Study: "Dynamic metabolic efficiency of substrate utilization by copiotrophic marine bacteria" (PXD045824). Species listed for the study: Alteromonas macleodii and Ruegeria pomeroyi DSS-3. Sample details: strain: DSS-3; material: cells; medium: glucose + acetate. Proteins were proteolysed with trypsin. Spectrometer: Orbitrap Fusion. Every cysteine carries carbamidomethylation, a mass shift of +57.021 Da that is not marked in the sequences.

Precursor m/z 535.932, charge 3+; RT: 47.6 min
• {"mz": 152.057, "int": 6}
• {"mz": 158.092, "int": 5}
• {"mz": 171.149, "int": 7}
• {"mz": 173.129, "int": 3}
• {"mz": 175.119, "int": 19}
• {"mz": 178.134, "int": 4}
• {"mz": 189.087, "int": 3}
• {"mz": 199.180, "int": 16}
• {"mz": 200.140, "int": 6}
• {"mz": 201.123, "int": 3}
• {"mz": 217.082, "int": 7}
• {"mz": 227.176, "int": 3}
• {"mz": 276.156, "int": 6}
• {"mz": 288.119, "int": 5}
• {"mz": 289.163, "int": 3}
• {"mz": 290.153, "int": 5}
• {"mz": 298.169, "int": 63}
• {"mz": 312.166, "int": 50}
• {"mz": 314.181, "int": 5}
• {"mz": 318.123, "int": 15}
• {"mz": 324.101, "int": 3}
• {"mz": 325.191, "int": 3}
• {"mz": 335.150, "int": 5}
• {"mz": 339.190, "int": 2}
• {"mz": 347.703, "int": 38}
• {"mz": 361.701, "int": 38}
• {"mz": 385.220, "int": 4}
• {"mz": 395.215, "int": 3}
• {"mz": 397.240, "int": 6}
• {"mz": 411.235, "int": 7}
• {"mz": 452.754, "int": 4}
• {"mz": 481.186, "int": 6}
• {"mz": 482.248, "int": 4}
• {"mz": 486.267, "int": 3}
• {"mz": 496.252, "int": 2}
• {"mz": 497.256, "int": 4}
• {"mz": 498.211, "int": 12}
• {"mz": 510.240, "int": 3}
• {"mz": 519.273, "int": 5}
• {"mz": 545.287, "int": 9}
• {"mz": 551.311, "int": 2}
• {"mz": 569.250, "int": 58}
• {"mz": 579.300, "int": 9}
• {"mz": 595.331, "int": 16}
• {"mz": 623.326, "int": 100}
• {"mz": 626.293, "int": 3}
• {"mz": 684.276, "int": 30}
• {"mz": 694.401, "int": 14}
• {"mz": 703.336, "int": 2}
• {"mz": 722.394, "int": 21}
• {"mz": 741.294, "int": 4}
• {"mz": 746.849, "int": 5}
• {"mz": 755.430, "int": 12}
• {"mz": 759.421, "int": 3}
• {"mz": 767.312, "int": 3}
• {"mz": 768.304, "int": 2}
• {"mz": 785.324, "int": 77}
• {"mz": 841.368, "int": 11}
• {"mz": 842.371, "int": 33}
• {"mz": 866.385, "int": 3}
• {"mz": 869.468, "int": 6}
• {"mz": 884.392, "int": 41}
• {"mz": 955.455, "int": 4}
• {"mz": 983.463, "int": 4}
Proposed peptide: IDRTHVVTDAYCR
Probability: 99%
Runners-up: nothing close
Molecular formula: C67H108N22O22S
Calculated monoisotopic mass: 1604.7729 Da
Bond coverage: 11 of 12
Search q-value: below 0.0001
Species: Ruegeria pomeroyi
Observed mass: 1604.774 Da
Fragment matches:
623.326,b5+
785.324,y6+
569.250,y4+
312.166,b5++
884.392,y7+
361.701,b6++
684.276,y5+
722.394,b6+
175.119,y1+
595.331,a5+
318.123,y2-NH3+
694.401,a6+
498.211,y3+
411.235,b7++
217.082,internal TD
481.186,y3-NH3+
335.150,y2+
158.092,y1-NH3+
519.273,b9++
288.119,internal TDA
746.849,y12++
385.220,b3+
983.463,y8+
452.754,b8-H2O++
201.123,a2+
486.267,b4+
395.215,internal RTH
510.240,internal DRTH
866.385,y7-H2O+
189.087,internal TD-CO
324.101,internal YC
767.312,y6-H2O+
768.304,y6-NH3+